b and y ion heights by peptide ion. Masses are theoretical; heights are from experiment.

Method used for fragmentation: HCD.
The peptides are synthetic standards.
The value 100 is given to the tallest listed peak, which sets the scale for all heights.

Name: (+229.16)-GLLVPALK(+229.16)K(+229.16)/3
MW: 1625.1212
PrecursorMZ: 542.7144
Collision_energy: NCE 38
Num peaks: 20
287.1917 14 b1
367.2704 5 y2^2
376.2757 17 y1
400.2757 26 b2
423.8125 9 y3^2
459.3311 3 y4^2
507.8574 100 y5^2
513.3598 51 b3
557.3916 21 y6^2
612.4282 41 b4
613.9337 10 y7^2
625.9337 6 b8^2
670.4757 3 y8^2
733.5336 4 y2
780.5181 3 b6
846.6177 2 y3
893.6022 1 b7
917.6548 2 y4
1014.7076 19 y5
1113.7760 2 y6

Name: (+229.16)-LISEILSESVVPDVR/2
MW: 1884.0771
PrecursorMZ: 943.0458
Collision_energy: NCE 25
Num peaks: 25
175.1190 7 y1
274.1874 100 y2
343.2543 14 b1
456.3383 15 b2
486.2671 23 y4
543.3704 4 b3
585.3355 6 y5
672.4130 10 b4
684.4039 2 y6
771.4359 10 y7
785.4970 12 b5
898.5811 12 b6
900.4785 3 y8
985.6131 4 b7
987.5106 10 y9
1100.5946 9 y10
1114.6558 7 b8
1201.6877 4 b9
1213.6787 6 y11
1300.7561 6 b10
1342.7213 3 y12
1399.8246 23 b11
1429.7533 9 y13
1542.8374 7 y14
1611.9043 26 b13

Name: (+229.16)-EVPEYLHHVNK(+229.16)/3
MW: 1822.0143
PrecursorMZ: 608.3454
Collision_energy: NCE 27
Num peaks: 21
359.2128 4 b1
363.7266 100 y4^2
376.2757 15 y1
432.2561 57 y5^2
458.2812 15 b2
488.7981 6 y6^2
490.3187 85 y2
549.2951 80 b7^2
570.3298 25 y7^2
589.3871 92 y3
617.8245 96 b8^2
667.3588 66 b9^2
683.3774 12 y9^2
684.3766 24 b4
724.3802 10 b10^2
726.4460 56 y4
732.9117 4 y10^2
847.4399 20 b5
863.5049 9 y5
960.5240 40 b6
1097.5829 27 b7

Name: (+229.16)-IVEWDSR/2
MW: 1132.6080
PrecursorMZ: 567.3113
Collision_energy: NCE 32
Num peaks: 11
175.1190 7 y1
262.1510 100 y2
343.2543 12 b1
442.3227 7 b2
563.2573 6 y4
571.3653 15 b3
692.2998 2 y5
757.4446 4 b4
791.3682 8 y6
872.4716 68 b5
959.5035 4 b6

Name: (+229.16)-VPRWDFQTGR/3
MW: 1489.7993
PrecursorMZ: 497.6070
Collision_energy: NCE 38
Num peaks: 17
175.1190 49 y1
232.1404 7 y2
291.6999 26 b3^2
329.2386 51 b1
333.1881 18 y3
384.7395 2 b4^2
426.2914 2 b2
442.2530 100 b5^2
461.2467 18 y4
515.7872 14 b6^2
579.8165 18 b7^2
581.7913 29 y9^2
608.3151 69 y5
630.3403 7 b8^2
658.8511 18 b9^2
723.3420 16 y6
909.4213 12 y7

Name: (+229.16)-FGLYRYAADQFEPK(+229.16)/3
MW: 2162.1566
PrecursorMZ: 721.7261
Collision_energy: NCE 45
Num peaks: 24
237.1679 3 y2^2
376.2757 46 y1
377.2386 17 b1
433.7579 8 b5^2
434.2601 31 b2
473.3285 100 y2
547.3442 50 b3
550.8082 3 b7^2
586.3267 3 b8^2
602.3711 7 y3
643.8402 37 b9^2
707.8694 6 b10^2
710.4075 17 b4
749.4395 6 y4
781.4037 2 b11^2
845.9250 1 b12^2
866.5086 4 b5
877.4981 4 y5
1029.5719 1 b6
1063.5621 2 y7
1100.6090 2 b7
1171.6461 2 b8
1286.6731 20 b9
1414.7317 2 b10

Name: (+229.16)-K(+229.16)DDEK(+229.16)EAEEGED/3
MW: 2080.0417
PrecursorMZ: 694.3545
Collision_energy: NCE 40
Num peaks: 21
134.0448 17 y1
263.0874 3 y2
294.2177 7 b1^2
320.1089 2 y3
351.7312 60 b2^2
409.2446 100 b3^2
473.7659 11 b4^2
587.4281 4 b1
652.3949 11 b5^2
716.9162 16 b6^2
752.4348 14 b7^2
816.9561 19 b8^2
817.4820 31 b3
881.4773 16 b9^2
909.9880 10 b10^2
946.5246 6 b4
974.5093 4 b11^2
1135.5316 7 y8
1264.5742 10 y9
1379.6012 6 y10
1494.6281 3 y11

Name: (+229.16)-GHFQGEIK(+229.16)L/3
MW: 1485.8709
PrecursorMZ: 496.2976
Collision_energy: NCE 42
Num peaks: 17
132.1019 3 y1
212.6289 11 b2^2
286.1631 3 b3^2
287.1917 22 b1
350.1924 10 b4^2
378.7032 11 b5^2
424.2506 100 b2
443.2245 4 b6^2
489.3598 35 y2
571.3190 21 b3
602.4438 14 y3
699.3776 2 b4
731.4865 4 y4
756.3990 2 b5
788.5079 16 y5
885.4417 3 b6
916.5665 1 y6

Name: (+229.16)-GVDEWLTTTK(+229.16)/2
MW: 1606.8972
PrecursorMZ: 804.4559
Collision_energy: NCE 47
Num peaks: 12
287.1917 42 b1
376.2757 16 y1
386.2601 16 b2
477.3234 11 y2
501.2870 100 b3
578.3711 7 y3
630.3297 55 b4
679.4188 7 y4
792.5028 2 y5
816.4089 14 b5
929.4930 4 b6
1030.5406 1 b7

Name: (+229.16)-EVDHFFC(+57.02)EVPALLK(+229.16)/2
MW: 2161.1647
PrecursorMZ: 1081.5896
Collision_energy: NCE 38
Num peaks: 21
359.2128 33 b1
376.2757 59 y1
458.2812 14 b2
489.3598 30 y2
573.3082 100 b3
582.7709 5 b7^2
602.4438 15 y3
647.2922 15 b8^2
673.4810 5 y4
696.8264 5 b9^2
710.3671 49 b4
770.5338 86 y5
857.4355 24 b5
869.6022 12 y6
1004.5039 14 b6
1158.6754 7 y8
1164.5345 3 b7
1293.5771 21 b8
1305.7438 7 y9
1392.6455 7 b9
1452.8123 4 y10

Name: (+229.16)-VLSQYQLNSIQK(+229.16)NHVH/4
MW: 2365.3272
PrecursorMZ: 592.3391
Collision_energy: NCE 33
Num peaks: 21
156.0768 52 y1
255.1452 15 y2
329.2386 23 b1
392.2041 5 y3
432.2561 3 y5^2
442.3227 39 b2
496.2854 6 y6^2
506.2470 4 y4
529.3547 38 b3
552.8274 8 y7^2
596.3434 13 y8^2
653.3649 33 y9^2
657.4133 100 b4
709.9069 29 y10^2
773.9362 5 y11^2
820.4766 21 b5
855.4679 3 y12^2
863.5049 3 y5
948.5352 11 b6
991.5635 2 y6
1375.7783 1 b10